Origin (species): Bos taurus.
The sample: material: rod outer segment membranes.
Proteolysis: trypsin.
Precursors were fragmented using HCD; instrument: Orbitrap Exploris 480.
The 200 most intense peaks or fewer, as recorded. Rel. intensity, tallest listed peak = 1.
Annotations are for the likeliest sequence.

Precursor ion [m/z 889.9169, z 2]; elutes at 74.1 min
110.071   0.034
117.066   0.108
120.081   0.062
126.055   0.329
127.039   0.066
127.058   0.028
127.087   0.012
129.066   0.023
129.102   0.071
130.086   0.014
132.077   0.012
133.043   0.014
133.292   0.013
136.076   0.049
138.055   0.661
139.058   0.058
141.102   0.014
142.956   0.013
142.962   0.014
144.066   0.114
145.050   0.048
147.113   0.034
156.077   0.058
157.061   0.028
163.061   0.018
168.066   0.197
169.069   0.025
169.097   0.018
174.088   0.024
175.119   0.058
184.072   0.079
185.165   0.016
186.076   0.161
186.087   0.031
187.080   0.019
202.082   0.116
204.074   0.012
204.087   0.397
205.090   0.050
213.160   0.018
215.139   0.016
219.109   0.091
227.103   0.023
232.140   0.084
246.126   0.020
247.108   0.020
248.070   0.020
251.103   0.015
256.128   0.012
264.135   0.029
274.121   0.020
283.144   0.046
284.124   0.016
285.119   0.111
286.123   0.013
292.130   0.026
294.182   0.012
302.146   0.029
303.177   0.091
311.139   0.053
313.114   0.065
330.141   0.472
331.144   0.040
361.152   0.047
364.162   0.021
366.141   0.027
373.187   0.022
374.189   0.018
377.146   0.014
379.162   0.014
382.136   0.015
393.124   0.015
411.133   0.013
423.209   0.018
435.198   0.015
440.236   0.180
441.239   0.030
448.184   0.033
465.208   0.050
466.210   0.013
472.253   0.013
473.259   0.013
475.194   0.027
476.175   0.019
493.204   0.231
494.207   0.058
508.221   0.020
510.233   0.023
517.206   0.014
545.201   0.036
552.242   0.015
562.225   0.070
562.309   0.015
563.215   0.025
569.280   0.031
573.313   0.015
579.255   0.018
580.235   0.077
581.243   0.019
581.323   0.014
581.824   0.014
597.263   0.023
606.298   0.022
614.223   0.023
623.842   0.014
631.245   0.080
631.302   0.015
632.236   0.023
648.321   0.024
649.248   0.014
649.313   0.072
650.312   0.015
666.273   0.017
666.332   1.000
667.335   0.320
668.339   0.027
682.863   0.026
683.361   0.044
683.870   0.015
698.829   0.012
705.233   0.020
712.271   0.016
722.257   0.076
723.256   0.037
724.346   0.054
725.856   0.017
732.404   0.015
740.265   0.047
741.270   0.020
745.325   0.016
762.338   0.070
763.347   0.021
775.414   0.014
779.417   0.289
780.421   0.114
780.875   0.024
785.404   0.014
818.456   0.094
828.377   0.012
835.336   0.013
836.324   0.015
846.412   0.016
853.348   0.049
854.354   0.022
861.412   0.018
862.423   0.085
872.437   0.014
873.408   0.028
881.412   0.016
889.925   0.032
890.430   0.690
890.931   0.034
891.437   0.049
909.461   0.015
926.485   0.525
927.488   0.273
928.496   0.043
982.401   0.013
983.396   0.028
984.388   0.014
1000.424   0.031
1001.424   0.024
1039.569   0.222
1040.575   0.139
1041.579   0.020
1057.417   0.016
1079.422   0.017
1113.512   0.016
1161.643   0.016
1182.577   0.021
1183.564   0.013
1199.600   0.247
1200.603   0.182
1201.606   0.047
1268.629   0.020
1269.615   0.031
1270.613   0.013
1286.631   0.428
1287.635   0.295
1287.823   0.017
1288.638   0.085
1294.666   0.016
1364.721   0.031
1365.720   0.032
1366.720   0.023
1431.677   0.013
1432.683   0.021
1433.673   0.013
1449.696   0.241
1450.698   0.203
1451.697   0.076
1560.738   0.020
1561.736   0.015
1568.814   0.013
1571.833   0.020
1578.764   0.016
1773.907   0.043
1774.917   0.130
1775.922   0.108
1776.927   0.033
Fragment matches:
y1 +R	175.119
y2 +G	232.140
y3 +A	303.177
y4 +H	440.236
y5 +E	569.280
y6 +P	666.332
y7 +L	779.417
y8 +F	926.485
y9 +I	1039.569
y10 +C(+57.02)	1199.600
y11 +S	1286.631
y12 +Y	1449.696
b2 +(+57.02)-SG	202.082
b3 +Q	330.141
b4 +Y	493.204
b5 +S	580.235
b6 +C(+57.02)	740.265
b7 +I	853.348
b8 +F	1000.424
b9 +L	1113.512
y4-NH3	423.209
y6-H2O	648.321
y8-NH3	909.461
y10-NH3	1182.577
y11-H2O	1268.629
y11-NH3	1269.615
y12-H2O	1431.677
y13-NH3	1560.738
b2-H2O	184.072
b3-NH3	313.114
b4-H2O	475.194
b4-NH3	476.175
b5-H2O	562.225
b5-NH3	563.215
b6-H2O	722.257
b7-H2O	835.336
b7-NH3	836.324
b8-H2O	982.401
b8-NH3	983.396
a1	117.066
a2	174.088
a3	302.146
a4	465.208
a5	552.242
a6	712.271
parent-NH3^2	881.412
internal-AG	129.066
internal-GQ	186.087
internal-PE	227.103
internal-C(+57.02)I-CO	246.126
internal-SC(+57.02)	248.070
internal-YS	251.103
internal-QY-CO	264.135
internal-C(+57.02)I	274.121
internal-QY	292.130
internal-SC(+57.02)I	361.152
internal-PEH	364.162
internal-QYS	379.162
internal-YSC(+57.02)-H2O	393.124
internal-YSC(+57.02)	411.133
internal-PEHA	435.198
internal-SC(+57.02)IF	508.221
immonium H	110.071
immonium F	120.081
immonium C(cam)	133.043
immonium Y	136.076
b3+i	331.144
y4+i	441.239
a4+i	466.210
b4+i	494.207
b5+i	581.243
y6+i	667.335
y6+2i	668.339
b6-H2O+i	723.256
b6+i	741.270
y7+i	780.421
b7+i	854.354
y8+i	927.488
y8+2i	928.496
b8+i	1001.424
y9+i	1040.575
y9+2i	1041.579
y10+i	1200.603
y10+2i	1201.606
y11-NH3+i	1270.613
y11+i	1287.635
y11+2i	1288.638
y12-H2O+i	1432.683
y12+i	1450.698
y12+2i	1451.697
y13-NH3+i	1561.736
Peptide: (+57.02)-SGQYSC(+57.02)IFLPEHAGR [more likely than not, 70%]